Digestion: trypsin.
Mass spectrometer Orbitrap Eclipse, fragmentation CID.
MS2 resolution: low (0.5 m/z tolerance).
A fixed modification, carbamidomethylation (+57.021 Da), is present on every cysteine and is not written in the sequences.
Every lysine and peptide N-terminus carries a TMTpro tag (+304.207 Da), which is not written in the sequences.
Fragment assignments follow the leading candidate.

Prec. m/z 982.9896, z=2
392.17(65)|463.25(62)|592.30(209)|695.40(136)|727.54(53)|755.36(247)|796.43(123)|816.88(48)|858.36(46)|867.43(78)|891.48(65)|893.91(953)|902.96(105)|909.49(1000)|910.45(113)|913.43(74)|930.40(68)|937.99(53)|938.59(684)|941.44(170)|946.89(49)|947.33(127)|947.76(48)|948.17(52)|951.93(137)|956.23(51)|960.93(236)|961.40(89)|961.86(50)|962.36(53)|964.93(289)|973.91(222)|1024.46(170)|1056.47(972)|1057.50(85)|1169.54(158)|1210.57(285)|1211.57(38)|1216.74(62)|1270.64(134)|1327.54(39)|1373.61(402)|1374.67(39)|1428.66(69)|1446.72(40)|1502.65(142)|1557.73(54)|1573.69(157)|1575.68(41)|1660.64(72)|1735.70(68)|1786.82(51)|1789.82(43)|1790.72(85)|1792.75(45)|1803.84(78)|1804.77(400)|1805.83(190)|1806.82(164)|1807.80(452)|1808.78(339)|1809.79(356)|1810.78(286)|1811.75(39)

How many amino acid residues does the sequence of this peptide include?
Number of residues: 15.

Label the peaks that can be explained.
695.40 [y7] | 796.43 [y8 +T] | 909.49 [y9 +L] | 1024.46 [y10 +D] | 1210.57 [y11 +W] | 1373.61 [y12 +Y] | 1502.65 [y13 +E] | 1573.69 [y14 +A] | 392.17 [b1 +S] | 463.25 [b2 +A] | 592.30 [b3 +E] | 755.36 [b4 +Y] | 941.44 [b5 +W] | 1056.47 [b6 +D] | 1169.54 [b7 +L] | 1270.64 [b8 +T] | 1327.54 [b9 +G] | 1428.66 [b10 +T] | 1575.68 [b11 +F] | 1790.72 [b14 +GTG] | 891.48 [y9-H2O] | 1557.73 [b11-H2O] | 913.43 [a5] | 973.91 [parent-H2O++] | 910.45 [y9 iso1] | 1057.50 [b6 iso1] | 1211.57 [y11 iso1] | 1374.67 [y12 iso1]

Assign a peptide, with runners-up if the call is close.
- SAEYWDLTGTFGTGR (0.99)

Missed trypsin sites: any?
None were missed.

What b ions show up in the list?
b1, b2, b3, b4, b5, b6, b7, b8, b9, b10, b11 and b14.

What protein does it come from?
DNA topoisomerase 1 (topA, A0A291QD26), residues 208 to 222.